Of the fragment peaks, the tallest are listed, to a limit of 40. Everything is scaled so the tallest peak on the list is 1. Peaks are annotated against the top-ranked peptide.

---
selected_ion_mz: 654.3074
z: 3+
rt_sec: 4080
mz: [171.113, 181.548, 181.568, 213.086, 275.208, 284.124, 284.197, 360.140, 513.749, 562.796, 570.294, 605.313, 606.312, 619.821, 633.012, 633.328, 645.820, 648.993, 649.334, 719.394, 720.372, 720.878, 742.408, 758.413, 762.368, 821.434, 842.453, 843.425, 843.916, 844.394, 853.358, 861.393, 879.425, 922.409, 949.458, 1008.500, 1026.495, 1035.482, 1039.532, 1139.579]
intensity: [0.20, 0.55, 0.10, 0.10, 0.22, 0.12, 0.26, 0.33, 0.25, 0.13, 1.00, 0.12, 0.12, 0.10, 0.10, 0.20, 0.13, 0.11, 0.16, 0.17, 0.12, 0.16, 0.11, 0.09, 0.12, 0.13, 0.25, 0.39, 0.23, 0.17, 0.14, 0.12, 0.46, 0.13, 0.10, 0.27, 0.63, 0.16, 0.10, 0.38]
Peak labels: b2 (171.113), b3 (284.197), y5 (633.328), y6 (762.368), y7 (922.409), b10 (1039.532)
Candidate: AVLHFVEGGEC[+57.0215]EEETVR (fairly confident)
Mods: carbamidomethylation on C11
Theoretical neutral mass: 1959.8996 Da
Explained intensity: 12%
Backbone bonds with an ion: 5 of 16
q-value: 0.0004
From protein: Interferon-related developmental regulator 2 (Ifrd2, Q9D8U0)
Species: Mus musculus
Precursor neutral mass: 1959.900 Da
Stretches of unproven order: A1-V2, H4-E10, E13-R17

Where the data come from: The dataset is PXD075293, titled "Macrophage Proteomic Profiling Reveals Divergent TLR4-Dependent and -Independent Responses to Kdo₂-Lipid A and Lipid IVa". Taxonomy: Mus musculus. Sample details: strain: immortalized bone-marrow-derived macrophages (iBMDM); material: cells; genotype: wild type; treatment: Pam3CSK4 priming then transfected Kdo2-lipid A (double stimulation); time: 6 h priming then 24 h transfection. Proteolysis was carried out with trypsin. How were the spectra acquired? On LTQ Orbitrap Elite, using HCD.